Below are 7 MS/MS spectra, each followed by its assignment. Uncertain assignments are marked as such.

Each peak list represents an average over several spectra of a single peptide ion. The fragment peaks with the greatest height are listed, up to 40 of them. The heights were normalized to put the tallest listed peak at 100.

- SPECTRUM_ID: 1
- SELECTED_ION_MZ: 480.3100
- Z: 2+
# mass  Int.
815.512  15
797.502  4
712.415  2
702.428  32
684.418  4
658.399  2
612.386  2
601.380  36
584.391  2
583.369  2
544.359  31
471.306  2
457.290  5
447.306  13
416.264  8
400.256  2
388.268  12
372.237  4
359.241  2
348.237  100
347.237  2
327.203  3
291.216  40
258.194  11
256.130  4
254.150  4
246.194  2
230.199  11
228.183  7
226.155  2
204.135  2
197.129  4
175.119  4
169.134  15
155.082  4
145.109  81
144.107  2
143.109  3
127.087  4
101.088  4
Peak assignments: 291.216 (y1) | 348.237 (y2) | 447.306 (y3) | 544.359 (y4) | 601.380 (y5) | 702.428 (y6) | 258.194 (b1) | 359.241 (b2) | 416.264 (b3) | 612.386 (b5) | 684.418 (y6-H2O) | 230.199 (a1) | 388.268 (a3) | 584.391 (a5) | 471.306 (parent-H2O^2) | 127.087 (GP-CO internal) | 155.082 (GP internal) | 169.134 (PV-CO internal) | 197.129 (PV internal) | 254.150 (GPV internal) | 256.130 (TGP internal) | 145.109 (whole tag)
Peptide call: [iTRAQ4plex]-LTGPVGK[iTRAQ4plex] (prob. 0.50) or [iTRAQ4plex]-ITGPVGK[iTRAQ4plex] (prob. 0.50)

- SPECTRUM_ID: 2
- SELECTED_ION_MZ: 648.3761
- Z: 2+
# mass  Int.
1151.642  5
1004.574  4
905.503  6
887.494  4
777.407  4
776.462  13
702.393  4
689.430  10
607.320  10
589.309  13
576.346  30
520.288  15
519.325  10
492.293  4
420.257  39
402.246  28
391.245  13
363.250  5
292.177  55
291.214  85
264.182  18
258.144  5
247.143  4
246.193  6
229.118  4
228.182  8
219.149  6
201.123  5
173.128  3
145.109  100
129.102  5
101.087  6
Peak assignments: 291.214 (y1) | 420.257 (y2) | 519.325 (y3) | 576.346 (y4) | 689.430 (y5) | 776.462 (y6) | 905.503 (y7) | 1004.574 (y8) | 292.177 (b1) | 391.245 (b2) | 520.288 (b3) | 607.320 (b4) | 402.246 (y2-H2O) | 887.494 (y7-H2O) | 589.309 (b4-H2O) | 702.393 (b5-H2O) | 264.182 (a1) | 363.250 (a2) | 492.293 (a3) | 173.128 (SL-CO internal) | 201.123 (SL internal) | 229.118 (VE internal) | 258.144 (SLG internal) | 145.109 (whole tag)
Peptide call: [iTRAQ4plex]-FVESLGVEK[iTRAQ4plex] (prob. 0.99)
Intensity explained: 92%
Protein's organism: Arabidopsis thaliana

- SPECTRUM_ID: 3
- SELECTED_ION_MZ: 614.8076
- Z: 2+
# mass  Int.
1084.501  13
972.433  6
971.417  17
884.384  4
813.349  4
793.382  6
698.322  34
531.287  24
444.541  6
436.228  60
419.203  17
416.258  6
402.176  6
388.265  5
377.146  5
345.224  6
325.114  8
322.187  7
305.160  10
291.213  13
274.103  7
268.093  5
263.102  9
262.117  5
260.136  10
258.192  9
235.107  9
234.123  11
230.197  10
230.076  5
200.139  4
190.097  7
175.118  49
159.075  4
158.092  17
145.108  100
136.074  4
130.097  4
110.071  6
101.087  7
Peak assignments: 175.118 (y1) | 322.187 (y2) | 436.228 (y3) | 698.322 (y5) | 813.349 (y6) | 884.384 (y7) | 971.417 (y8) | 258.192 (b1) | 345.224 (b2) | 416.258 (b3) | 531.287 (b4) | 793.382 (b6) | 158.092 (y1-NH3) | 305.160 (y2-NH3) | 419.203 (y3-NH3) | 230.197 (a1) | 388.265 (a3) | 159.075 (SA internal) | 230.076 (DN internal) | 234.123 (NF-CO internal) | 235.107 (DF-CO internal) | 262.117 (NF internal) | 263.102 (DF internal) | 274.103 (SAD internal) | 377.146 (FDN internal) | 145.108 (whole tag) | 972.433 (y8+i)
Peptide call: [iTRAQ4plex]-ISADFDNFR (prob. 0.99)
Intensity explained: 83%

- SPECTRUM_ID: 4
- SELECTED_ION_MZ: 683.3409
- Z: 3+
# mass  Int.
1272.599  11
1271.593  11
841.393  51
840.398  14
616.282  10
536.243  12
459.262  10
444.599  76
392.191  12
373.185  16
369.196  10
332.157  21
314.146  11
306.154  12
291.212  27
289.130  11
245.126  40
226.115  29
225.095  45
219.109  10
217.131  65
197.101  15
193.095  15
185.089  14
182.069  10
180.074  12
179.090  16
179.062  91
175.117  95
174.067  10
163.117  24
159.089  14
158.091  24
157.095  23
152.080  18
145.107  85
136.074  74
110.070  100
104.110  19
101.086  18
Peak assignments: 175.117 (y1) | 306.154 (y2) | 616.282 (y4) | 841.393 (y6) | 840.398 (y13^2) | 369.196 (b2) | 158.091 (y1-NH3) | 289.130 (y2-NH3) | 1271.593 (y10-NH3) | 314.146 (SPF-H2O internal) | 332.157 (SPF internal) | 373.185 (PQF internal) | 392.191 (PFF internal) | 536.243 (PQFY internal) | 110.070 (Imm-H) | 136.074 (Imm-Y) | 145.107 (whole tag) | 1272.599 (y10-NH3+i)
Peptide call: [iTRAQ4plex]-HSPFFAGYRPQFYMR (prob. 0.90)
Intensity explained: 49%
Protein's organism: Arabidopsis thaliana

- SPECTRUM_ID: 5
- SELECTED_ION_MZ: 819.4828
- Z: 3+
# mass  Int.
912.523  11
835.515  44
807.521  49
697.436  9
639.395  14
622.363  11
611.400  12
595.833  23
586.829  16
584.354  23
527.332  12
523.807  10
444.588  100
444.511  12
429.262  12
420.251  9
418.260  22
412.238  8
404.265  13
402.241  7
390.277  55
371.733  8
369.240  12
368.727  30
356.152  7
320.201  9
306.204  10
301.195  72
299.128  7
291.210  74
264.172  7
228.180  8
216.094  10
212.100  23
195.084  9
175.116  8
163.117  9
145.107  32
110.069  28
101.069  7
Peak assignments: 291.210 (y1) | 390.277 (y2) | 527.332 (y3) | 264.172 (y3^2) | 584.354 (y4) | 697.436 (y5) | 912.523 (y7) | 429.262 (b3) | 639.395 (b5) | 320.201 (b5^2) | 368.727 (b6^2) | 835.515 (b7) | 418.260 (b7^2) | 523.807 (b9^2) | 595.833 (b11^2) | 412.238 (b3-NH3) | 622.363 (b5-NH3) | 586.829 (b11-H2O^2) | 611.400 (a5) | 807.521 (a7) | 195.084 (GH internal) | 212.100 (PN internal) | 216.094 (SQ internal) | 299.128 (PNS internal) | 356.152 (PNSG internal) | 101.069 (Imm-Q) | 110.069 (Imm-H) | 145.107 (whole tag)
Peptide call: [iTRAQ4plex]-AGRPIPVPNSGIQISQLGHVK[iTRAQ4plex] (prob. 0.99)
Intensity explained: 68%
Protein's organism: Arabidopsis thaliana

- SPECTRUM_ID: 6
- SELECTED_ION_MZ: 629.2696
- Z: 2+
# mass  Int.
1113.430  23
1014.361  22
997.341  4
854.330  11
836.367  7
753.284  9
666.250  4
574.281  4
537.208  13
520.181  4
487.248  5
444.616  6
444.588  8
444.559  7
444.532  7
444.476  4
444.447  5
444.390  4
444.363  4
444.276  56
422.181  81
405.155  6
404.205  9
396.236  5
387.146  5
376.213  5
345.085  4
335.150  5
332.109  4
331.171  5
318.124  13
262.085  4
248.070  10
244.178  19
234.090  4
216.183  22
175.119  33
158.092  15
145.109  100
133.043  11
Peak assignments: 175.119 (y1) | 335.150 (y2) | 422.181 (y3) | 537.208 (y4) | 666.250 (y5) | 753.284 (y6) | 854.330 (y7) | 1014.361 (y8) | 244.178 (b1) | 404.205 (b2) | 158.092 (y1-NH3) | 318.124 (y2-NH3) | 405.155 (y3-NH3) | 520.181 (y4-NH3) | 997.341 (y8-NH3) | 487.248 (b3-H2O) | 574.281 (b4-H2O) | 216.183 (a1) | 376.213 (a2) | 234.090 (C[Carbamidomethyl]T-CO internal) | 248.070 (SC[Carbamidomethyl] internal) | 262.085 (C[Carbamidomethyl]T internal) | 332.109 (SED internal) | 133.043 (Imm-C(cam)) | 145.109 (whole tag)
Peptide call: [iTRAQ4plex]-VC[Carbamidomethyl]TSEDSC[Carbamidomethyl]R (prob. 0.99)
Intensity explained: 74%
Protein's organism: Arabidopsis thaliana

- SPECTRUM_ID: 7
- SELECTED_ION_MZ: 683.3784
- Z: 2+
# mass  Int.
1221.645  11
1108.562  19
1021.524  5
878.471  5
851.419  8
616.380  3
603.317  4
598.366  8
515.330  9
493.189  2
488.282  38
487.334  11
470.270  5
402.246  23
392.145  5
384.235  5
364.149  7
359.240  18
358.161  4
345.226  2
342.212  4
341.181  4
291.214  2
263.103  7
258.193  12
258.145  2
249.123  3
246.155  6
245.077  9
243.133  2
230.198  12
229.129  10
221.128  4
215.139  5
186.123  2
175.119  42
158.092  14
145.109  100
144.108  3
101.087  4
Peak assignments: 175.119 (y1) | 246.155 (y2) | 359.240 (y3) | 488.282 (y4) | 851.419 (y7) | 1021.524 (y9) | 1108.562 (y10) | 258.193 (b1) | 345.226 (b2) | 402.246 (b3) | 515.330 (b4) | 616.380 (b5) | 878.471 (b7) | 158.092 (y1-NH3) | 229.129 (y2-NH3) | 342.212 (y3-NH3) | 470.270 (y4-H2O) | 384.235 (b3-H2O) | 598.366 (b5-H2O) | 230.198 (a1) | 487.334 (a4) | 215.139 (LT internal) | 221.128 (TF-CO internal) | 243.133 (EL internal) | 245.077 (DE internal) | 249.123 (TF internal) | 258.145 (SGL internal) | 263.103 (FD internal) | 358.161 (DEL internal) | 364.149 (TFD internal) | 392.145 (FDE internal) | 493.189 (TFDE internal) | 145.109 (whole tag)
Peptide call: [iTRAQ4plex]-ISGLTFDELAR (prob. 0.99)
Intensity explained: 93%
Protein's organism: Arabidopsis thaliana

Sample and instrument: Origin (species): Arabidopsis thaliana. These are HCD spectra.